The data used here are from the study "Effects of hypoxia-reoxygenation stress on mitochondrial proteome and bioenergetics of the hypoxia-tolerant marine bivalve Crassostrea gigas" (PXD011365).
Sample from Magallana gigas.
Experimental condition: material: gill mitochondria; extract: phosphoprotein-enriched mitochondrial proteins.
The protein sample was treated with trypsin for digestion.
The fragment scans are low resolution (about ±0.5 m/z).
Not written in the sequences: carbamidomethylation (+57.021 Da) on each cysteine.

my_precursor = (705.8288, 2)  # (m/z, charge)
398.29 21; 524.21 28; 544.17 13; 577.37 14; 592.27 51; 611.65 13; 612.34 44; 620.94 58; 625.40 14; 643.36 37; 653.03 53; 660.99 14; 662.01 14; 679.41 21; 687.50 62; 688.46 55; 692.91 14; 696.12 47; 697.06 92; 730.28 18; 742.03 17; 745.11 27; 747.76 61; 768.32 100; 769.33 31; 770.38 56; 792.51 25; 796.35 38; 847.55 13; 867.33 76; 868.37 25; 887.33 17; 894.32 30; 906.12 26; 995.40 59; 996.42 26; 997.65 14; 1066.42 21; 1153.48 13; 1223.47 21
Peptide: GLSSAQVDESFDR (0.99)
Elemental formula: C58H91N17O24 | Precursor error: +0.5 ppm | Share of listed intensity explained: 49% | Order taken from the database: G1-L2, D8-E9, S10-R13
Fragment assignments:
398.29 21 b5-H2O; 524.21 28 y4; 544.17 13 b6; 577.37 14 y10++; 592.27 51 ?; 611.65 13 ?; 612.34 44 ?; 620.94 58 y11++; 625.40 14 ?; 643.36 37 b7; 653.03 53 ?; 660.99 14 ?; 662.01 14 ?; 679.41 21 ?; 687.50 62 ?; 688.46 55 ?; 692.91 14 ?; 696.12 47 ?; 697.06 92 prec-H2O++; 730.28 18 a8; 742.03 17 ?; 745.11 27 ?; 747.76 61 ?; 768.32 100 y6; 769.33 31 y6 isotope; 770.38 56 ?; 792.51 25 ?; 796.35 38 ?; 847.55 13 ?; 867.33 76 y7; 868.37 25 y7 isotope; 887.33 17 b9; 894.32 30 ?; 906.12 26 ?; 995.40 59 y8; 996.42 26 y8 isotope; 997.65 14 ?; 1066.42 21 y9; 1153.48 13 y10; 1223.47 21 y11-NH3